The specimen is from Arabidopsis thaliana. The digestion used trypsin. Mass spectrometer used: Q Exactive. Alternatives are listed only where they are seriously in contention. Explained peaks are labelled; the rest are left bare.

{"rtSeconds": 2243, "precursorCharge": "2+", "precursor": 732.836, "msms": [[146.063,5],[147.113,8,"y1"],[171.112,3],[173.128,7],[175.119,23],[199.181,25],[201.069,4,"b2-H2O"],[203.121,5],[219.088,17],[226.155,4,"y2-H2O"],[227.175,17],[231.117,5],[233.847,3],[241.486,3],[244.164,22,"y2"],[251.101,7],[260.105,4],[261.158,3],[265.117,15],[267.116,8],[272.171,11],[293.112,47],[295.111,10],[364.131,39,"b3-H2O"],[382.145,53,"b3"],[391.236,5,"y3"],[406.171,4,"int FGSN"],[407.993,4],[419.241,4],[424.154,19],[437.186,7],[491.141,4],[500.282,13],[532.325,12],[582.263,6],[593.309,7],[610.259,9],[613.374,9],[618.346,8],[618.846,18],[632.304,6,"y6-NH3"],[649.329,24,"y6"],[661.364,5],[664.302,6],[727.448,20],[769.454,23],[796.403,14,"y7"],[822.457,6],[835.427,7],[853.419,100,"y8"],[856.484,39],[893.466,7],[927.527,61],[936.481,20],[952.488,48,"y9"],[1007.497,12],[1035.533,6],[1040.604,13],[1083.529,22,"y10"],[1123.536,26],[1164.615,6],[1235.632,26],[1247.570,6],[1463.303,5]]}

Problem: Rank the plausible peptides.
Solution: MSYMVGFGSNFPK (0.99)

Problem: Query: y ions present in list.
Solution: y1, y2, y3, y6, y7, y8, y9 and y10.